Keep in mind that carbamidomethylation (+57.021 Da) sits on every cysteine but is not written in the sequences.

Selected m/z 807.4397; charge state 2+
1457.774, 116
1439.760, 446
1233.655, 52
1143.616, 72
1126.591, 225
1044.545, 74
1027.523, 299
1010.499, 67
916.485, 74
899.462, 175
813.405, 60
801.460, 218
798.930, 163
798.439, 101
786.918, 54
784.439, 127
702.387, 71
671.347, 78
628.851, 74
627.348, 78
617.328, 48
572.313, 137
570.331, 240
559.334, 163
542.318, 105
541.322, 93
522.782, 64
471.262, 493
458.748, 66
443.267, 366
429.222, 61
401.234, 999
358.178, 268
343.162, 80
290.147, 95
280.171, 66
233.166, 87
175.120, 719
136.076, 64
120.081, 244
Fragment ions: 175.120 y(1)+, 290.147 y(2)+, 559.334 y(4)+, 801.460 y(6)+, 401.234 y(6)++, 916.485 y(7)+, 458.748 y(7)++, 1044.545 y(8)+, 522.782 y(8)++, 1143.616 y(9)+, 572.313 y(9)++, 628.851 y(10)++, 702.387 y(11)++, 358.178 b(3)+, 471.262 b(4)+, 570.331 b(5)+, 1439.760 b(12)+, 429.222 y(3)-NH3+, 541.322 y(4)-H2O+, 671.347 y(5)-NH3+, 784.439 y(6)-NH3+, 899.462 y(7)-NH3+, 1027.523 y(8)-NH3+, 1126.591 y(9)-NH3+, 443.267 a(4)+, 798.439 precursor-H2O++, 798.930 precursor-NH3++, 343.162 internal VQD, 120.081 F immonium
What it could be: {"(pyro)-QVFIVQDLEIRDR": "high"}
Modified residues: cyclisation to pyroglutamate on the N-terminus
Formula: C72H116N20O22
Share of listed intensity explained: 89%
Bonds covered: 9 of 12
Observed mass: 1612.865 Da
Order not fixed by the main ion series: Q1-V2, L8-E9, I10-R11

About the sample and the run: Sample origin: Homo sapiens. Digestion: trypsin. The fragments were produced by HCD.